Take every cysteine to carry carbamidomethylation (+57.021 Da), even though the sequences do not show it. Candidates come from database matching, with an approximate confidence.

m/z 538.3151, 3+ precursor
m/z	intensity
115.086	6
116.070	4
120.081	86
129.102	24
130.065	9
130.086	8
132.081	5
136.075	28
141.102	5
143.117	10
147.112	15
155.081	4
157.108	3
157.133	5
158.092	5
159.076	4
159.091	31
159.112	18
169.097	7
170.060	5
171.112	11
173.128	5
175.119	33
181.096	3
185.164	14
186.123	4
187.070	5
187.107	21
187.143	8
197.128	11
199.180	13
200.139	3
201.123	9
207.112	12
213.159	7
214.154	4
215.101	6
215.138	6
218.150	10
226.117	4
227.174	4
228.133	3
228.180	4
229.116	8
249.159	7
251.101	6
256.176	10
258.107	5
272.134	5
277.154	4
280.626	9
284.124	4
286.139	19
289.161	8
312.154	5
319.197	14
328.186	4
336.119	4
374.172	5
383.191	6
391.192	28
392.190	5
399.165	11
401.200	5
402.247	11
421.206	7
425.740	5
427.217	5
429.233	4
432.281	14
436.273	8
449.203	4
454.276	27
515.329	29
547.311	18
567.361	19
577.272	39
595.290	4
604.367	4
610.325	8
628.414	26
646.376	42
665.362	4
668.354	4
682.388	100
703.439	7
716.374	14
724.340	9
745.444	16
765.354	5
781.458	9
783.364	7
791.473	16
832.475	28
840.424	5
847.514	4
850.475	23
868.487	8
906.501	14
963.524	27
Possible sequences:
  RVPTIDVSVVDLTAK (confidence 99%)
Formula: C71H125N19O23
Precursor mass error: +2.4 ppm
Bonds covered: 12 of 14
Source protein: Glyceraldehyde-3-phosphate dehydrogenase (GapC1, Q9M7R4)
Location: 273-287
Species: Phaeodactylum tricornutum
Precursor neutral mass: 1611.923 Da
Order not shown by the fragments: R1-V2, P3-T4
Fragment annotation: 120.081 (b2-NH3++), 129.102 (y1-H2O), 130.086 (y1-NH3), 147.112 (y1), 200.139 (y2-H2O), 201.123 (y2-NH3), 218.150 (y2), 228.180 (a2), 256.176 (b2), 319.197 (y3), 328.186 (internal-IDV), 401.200 (internal-DVSV), 425.740 (b8-H2O++), 427.217 (internal-PTID), 429.233 (internal-TIDV), 432.281 (y4), 454.276 (b4), 547.311 (y5), 567.361 (b5), 646.376 (y6), 665.362 (b6-NH3), 682.388 (b6), 745.444 (y7), 781.458 (b7), 832.475 (y8), 850.475 (b8-H2O), 868.487 (b8)

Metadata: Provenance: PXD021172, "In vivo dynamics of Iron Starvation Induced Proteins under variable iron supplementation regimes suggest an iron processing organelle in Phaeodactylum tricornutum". This one is from Phaeodactylum tricornutum. Conditions of this sample: material: cells. Digested with trypsin. The data come from Q Exactive Plus.